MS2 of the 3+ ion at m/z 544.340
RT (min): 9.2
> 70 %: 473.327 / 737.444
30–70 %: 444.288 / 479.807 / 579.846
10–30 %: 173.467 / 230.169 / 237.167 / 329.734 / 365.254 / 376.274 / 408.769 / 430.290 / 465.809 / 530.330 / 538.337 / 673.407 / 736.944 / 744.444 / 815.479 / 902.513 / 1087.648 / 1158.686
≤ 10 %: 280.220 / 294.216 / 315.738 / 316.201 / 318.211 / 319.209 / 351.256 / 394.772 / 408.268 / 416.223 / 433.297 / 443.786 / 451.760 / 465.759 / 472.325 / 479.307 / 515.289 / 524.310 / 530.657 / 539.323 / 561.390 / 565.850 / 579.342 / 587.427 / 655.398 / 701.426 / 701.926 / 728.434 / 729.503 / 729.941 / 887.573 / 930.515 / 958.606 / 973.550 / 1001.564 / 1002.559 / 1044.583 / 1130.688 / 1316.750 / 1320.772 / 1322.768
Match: [+229.1629]-K[+229.1629]AASAAEAPK[+229.1629] (confidence 99%)
Mods: a TMT 6/10/11-plex tag on the N-terminus, a TMT 6/10/11-plex tag on K1 and a TMT 6/10/11-plex tag on K10
Chemical formula: C64[13C]12H130N15[15N]3O20
Theoretical neutral mass: 1630.0022 Da
Share of listed intensity explained: 63%
Source protein: Meiotic expression up-regulated protein 6 PH domain-containing protein (CTHT_0073550, G0SHV9)
Protein positions: 392-401
Protein's organism: Chaetomium thermophilum
Residues whose order the peaks leave open: none
Annotated peaks: 230.169 -> intact tag | 237.167 -> y2++ | 294.216 -> b1++ | 329.734 -> b2++ | 365.254 -> b3++ | 376.274 -> y1 | 408.769 -> b4++ | 444.288 -> b5++ | 451.760 -> y7++ | 473.327 -> y2 | 479.807 -> b6++ | 538.337 -> parent-H2O+++ | 579.846 -> b8++ | 587.427 -> b1 | 655.398 -> y4-H2O | 673.407 -> y4 | 729.503 -> b3 | 744.444 -> y5 | 815.479 -> y6 | 887.573 -> b5 | 902.513 -> y7 | 958.606 -> b6 | 973.550 -> y8 | 1044.583 -> y9 | 1087.648 -> b7 | 1130.688 -> a8 | 1158.686 -> b8

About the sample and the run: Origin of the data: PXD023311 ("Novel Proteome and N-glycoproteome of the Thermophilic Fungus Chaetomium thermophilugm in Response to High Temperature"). Sample from Thermochaetoides thermophila. Experimental condition: strain: CGMCC 3.17990; material: mycelium; medium: CCM medium; time: 3 days growth; temperature: 30, 50 and 55 °C mixed in one TMT set; fraction: 10. The digest was prepared with trypsin. Acquisition: HCD on Q Exactive Plus.